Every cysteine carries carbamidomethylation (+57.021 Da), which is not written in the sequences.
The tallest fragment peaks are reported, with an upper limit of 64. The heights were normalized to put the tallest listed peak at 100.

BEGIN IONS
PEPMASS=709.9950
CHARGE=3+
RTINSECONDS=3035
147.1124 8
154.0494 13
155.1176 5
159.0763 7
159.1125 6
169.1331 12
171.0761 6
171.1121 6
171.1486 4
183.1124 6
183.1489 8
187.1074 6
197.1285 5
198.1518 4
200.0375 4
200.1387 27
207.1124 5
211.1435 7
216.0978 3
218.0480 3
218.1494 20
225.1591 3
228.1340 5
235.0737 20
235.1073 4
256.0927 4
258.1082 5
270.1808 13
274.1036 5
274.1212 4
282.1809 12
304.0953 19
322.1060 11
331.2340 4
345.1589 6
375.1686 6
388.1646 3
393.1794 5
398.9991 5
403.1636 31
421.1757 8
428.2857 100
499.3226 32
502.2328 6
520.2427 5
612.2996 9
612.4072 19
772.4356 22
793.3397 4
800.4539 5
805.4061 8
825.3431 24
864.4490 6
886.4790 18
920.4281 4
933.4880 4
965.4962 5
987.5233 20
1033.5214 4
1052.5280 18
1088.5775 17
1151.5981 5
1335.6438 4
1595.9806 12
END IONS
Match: SM(+15.99)SVVSNASCTTNCLAPLAK as its M+1 isotope
Est. probability: 90%
PTMs: oxidation on M2 | Chemical formula: C85H147N25O32S3 | Calculated monoisotopic mass: 2125.9806 Da | Explained intensity: 68% | Backbone bonds with an ion: 15 of 19 | Precursor neutral mass: 2126.963 Da (M+1 peak) | Residues whose order the peaks leave open: S1-M2, S6-A8, S9-C10
What each peak is: y1 147.1124, internal-AS 159.0763, internal-SV-CO 159.1125, b2-CH4SO 171.0761, internal-PL-CO 183.1489, internal-SV 187.1074, y2-H2O 200.1387, internal-PL 211.1435, internal-TN 216.0978, y2 218.1494, b2 235.0737, b3-CH4SO 258.1082, internal-CL 274.1212, internal-LAP 282.1809, b3-H2O 304.0953, b3 322.1060, y3 331.2340, internal-CLA 345.1589, internal-NCL 388.1646, a4 393.1794, b4-H2O 403.1636, b4 421.1757, y4 428.2857, y5 499.3226, b5-H2O 502.2328, b5 520.2427, y6 612.4072, y7 772.4356, y8 886.4790, y9 987.5233, y10 1088.5775, y12 1335.6438
Likely also present: GIVVSTGLM(+15.99)TEIGK (2+), giving b2 171.1121, b3 270.1808, y8 864.4490, y9 965.4962, y10 1052.5280, y11 1151.5981

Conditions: Organism(s): Schistosoma mansoni. Digestion was done with trypsin. Acquisition instrument: Q Exactive HF.